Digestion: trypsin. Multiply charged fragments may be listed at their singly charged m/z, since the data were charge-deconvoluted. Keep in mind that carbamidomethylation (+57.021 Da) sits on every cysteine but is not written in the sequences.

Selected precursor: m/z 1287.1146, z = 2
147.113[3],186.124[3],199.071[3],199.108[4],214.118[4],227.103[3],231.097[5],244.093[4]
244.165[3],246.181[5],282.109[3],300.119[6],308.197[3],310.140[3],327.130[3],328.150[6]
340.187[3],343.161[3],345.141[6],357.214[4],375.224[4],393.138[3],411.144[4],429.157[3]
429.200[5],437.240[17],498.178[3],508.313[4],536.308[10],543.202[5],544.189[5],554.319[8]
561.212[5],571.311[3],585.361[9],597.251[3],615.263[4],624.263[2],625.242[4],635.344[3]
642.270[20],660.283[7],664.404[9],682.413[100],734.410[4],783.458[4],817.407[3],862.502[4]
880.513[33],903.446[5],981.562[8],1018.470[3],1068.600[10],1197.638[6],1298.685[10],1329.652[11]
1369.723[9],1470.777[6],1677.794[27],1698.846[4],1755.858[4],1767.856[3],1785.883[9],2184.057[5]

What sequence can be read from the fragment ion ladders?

Neutral mass 2572.215 Da (precursor m/z 1287.1146, 2+).

y series, C-terminal end first, starting from the mass of water plus a proton (19.018):
y1 147.113: +128.095 = K
y2 246.181: +99.068 = V
y3 375.224: +129.043 = E
y5 585.361: +210.137 = a gap that could be L/I + P
y6 682.413: +97.052 = P
y7 783.458: +101.045 = T
y8 880.513: +97.055 = P
y9 981.562: +101.049 = T
y10 1068.600: +87.038 = S
y11 1197.638: +129.038 = E
y12 1298.685: +101.047 = T
y13 1369.723: +71.038 = A
y14 1470.777: +101.054 = T
y16 1698.846: +228.069 = possibly N + N
y17 1785.883: +87.037 = S
From the last y ion up to MH+: 787.34 = a gap, left open

b series read N-terminus first; origin at a proton (1.007):
b? 561.212: +560.205 = a gap, left open
b? 660.283: +99.071 = V

Given the precursor mass, the b ion at 660.283 and the y ion at 1785.883 break bonds that are 128.06 apart: Q

Partial sequence: <560.205>VQS<228.069>TATESTPTP<210.137>EVK.

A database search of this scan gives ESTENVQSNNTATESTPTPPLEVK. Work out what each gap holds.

ESTEN weighs 560.208, for the gap of 560.205.
NN weighs 228.086, for the gap of 228.069.
PL weighs 210.137, for the gap of 210.137.
Peptide mass: 2572.214 Da (calculated).

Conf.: 99%
Fragment assignments:
- y1, 147.113
- y2, 246.181
- y3, 375.224
- y5, 585.361
- y6, 682.413
- y7, 783.458
- y8, 880.513
- y9, 981.562
- y10, 1068.600
- y11, 1197.638
- y12, 1298.685
- y13, 1369.723
- y14, 1470.777
- y16, 1698.846
- y17, 1785.883
- b5, 561.212
- b6, 660.283
- y3-18, 357.214
- y6-18, 664.404
- y8-18, 862.502
- b2-18, 199.071
- b3-18, 300.119
- b4-18, 429.157
- b5-18, 543.202
- b5-17, 544.189
- b6-18, 642.270
- int(NV-28), 186.124
- int(TP), 199.108
- int(NV), 214.118
- int(TE), 231.097
- int(EN), 244.093
- int(PPL), 308.197
- int(TEN-18), 327.130
- int(PLE), 340.187
- int(ENV), 343.161
- int(TEN), 345.141
- int(PPLE), 437.240
- int(PPLEV), 536.308
- int(PTPPLE), 635.344